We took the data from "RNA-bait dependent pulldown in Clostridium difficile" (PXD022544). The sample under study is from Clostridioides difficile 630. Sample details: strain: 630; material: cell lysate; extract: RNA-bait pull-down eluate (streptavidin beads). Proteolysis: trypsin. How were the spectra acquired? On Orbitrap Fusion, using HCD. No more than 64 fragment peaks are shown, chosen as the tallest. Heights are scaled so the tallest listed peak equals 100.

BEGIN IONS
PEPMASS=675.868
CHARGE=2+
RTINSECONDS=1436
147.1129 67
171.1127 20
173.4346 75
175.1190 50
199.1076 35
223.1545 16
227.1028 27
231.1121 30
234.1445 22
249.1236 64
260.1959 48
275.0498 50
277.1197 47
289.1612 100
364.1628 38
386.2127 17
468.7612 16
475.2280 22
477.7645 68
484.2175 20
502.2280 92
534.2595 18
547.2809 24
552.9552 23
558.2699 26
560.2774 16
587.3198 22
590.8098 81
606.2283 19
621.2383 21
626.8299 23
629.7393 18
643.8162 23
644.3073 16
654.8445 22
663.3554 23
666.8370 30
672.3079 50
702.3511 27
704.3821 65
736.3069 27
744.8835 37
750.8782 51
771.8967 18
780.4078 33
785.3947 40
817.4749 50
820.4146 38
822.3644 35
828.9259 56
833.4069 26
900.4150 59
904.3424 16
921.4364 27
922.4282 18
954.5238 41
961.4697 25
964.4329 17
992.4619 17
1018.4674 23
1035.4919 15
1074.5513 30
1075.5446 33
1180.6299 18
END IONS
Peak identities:
- y1+, 147.1129
- y2+, 260.1959
- y6+, 704.3821
- y7+, 817.4749
- y8+, 954.5238
- y8++, 477.7645
- y10+, 1180.6299
- y10++, 590.8098
- b2+, 171.1127
- b5+, 534.2595
- b9+, 992.4619
- y8-H2O++, 468.7612
- internal PEH, 364.1628
Top hit: VAPEHISEEVLK
ID confidence: 99%
Also possible: none
PTMs: none; Chemical formula: C60H99N15O20; Theoretical neutral mass: 1349.7191 Da; Matched intensity: 25%; Bond coverage: 7 of 11; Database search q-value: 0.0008; Organism: Clostridioides difficile; Precursor neutral mass: 1349.721 Da